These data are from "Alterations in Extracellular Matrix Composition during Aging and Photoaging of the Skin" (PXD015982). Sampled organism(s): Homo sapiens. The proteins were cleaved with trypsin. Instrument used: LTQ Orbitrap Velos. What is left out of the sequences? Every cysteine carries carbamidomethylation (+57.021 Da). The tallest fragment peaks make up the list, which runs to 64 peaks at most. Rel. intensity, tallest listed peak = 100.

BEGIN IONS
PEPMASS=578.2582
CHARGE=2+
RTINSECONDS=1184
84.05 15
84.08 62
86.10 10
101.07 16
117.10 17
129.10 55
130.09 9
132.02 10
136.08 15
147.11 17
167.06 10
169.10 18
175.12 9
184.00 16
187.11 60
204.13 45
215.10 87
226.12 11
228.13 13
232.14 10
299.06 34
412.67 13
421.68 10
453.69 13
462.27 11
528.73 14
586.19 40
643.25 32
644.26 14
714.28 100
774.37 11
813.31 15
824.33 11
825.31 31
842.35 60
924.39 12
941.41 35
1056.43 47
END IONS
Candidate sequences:
- VDVQAGACEGK with a sodium ion in place of a proton (+21.982 Da); the site is not settled: probable
Measured neutral mass: 1154.502 Da
Peak identities:
| m/z | ion |
|---|---|
| 714.28 | y7 |
| 215.10 | b2 |
| 84.08 | imm(K-NH3) |
| 842.35 | y8 |
| 187.11 | a2 |
| 129.10 | y1-H2O |
| 1056.43 | y10 |
| 204.13 | y2 |
| 941.41 | y9 |
| 643.25 | y6 |
| 825.31 | y8-NH3 |
| 147.11 | y1 |
| 101.07 | imm(Q) |
| 84.05 | imm(Q-NH3) |
| 528.73 | y10 2+ |
| 412.67 | y8-H2O 2+ |
| 228.13 | internal VQ |
| 924.39 | y9-NH3 |
| 824.33 | y8-H2O |
| 421.68 | y8 2+ |
| 130.09 | y1-NH3 |